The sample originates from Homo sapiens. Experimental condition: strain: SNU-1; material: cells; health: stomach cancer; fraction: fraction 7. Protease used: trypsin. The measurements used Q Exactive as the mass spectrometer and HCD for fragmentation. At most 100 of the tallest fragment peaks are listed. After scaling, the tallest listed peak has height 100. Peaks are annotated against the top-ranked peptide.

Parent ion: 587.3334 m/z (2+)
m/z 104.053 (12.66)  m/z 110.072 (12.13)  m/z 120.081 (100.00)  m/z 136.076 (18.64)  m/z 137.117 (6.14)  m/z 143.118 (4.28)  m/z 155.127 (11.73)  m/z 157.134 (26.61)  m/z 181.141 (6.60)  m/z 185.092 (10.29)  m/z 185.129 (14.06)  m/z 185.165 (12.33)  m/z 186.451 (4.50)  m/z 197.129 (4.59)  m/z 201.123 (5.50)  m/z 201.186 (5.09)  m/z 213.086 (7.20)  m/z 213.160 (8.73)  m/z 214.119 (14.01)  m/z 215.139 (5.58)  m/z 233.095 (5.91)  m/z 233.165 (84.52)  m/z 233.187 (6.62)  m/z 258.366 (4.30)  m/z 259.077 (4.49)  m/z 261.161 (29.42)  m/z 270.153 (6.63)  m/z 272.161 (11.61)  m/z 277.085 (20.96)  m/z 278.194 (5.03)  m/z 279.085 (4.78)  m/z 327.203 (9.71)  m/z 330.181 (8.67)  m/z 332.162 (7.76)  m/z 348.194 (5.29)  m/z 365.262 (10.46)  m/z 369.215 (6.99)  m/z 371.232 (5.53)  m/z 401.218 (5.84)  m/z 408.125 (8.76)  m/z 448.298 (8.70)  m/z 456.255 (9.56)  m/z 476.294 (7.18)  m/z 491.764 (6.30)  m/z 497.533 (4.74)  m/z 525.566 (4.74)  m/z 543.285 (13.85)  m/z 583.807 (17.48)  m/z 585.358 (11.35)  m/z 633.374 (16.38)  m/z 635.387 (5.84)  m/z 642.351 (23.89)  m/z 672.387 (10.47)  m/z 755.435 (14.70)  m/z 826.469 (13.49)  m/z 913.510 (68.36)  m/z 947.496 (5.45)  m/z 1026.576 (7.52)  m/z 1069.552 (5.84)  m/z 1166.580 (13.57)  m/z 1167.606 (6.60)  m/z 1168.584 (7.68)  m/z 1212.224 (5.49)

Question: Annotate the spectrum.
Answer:
y1+	155.127
y2+	270.153
y4+	456.255
y5+	543.285
y6+	642.351
y7+	755.435
y8+	826.469
y9+	913.510
y10+	1026.576
b2+	261.161
b3+	348.194
y1-H2O+	137.117
y7-H2O++	369.215
b3-H2O+	330.181
b4-H2O+	401.218
a2+	233.165
int AI-CO	157.134
int AI	185.129
int IV-CO	185.165
int LS	201.123
int IV	213.160
int LSA	272.161
immonium F	120.081

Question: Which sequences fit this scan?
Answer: FLSAIVSSVDK(+8.01) (99%)

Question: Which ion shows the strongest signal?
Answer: It is immonium F at m/z 120.081: the immonium ion of phenylalanine.

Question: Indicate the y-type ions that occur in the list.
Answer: y1, y2, y4, y5, y6, y7, y8, y9 and y10.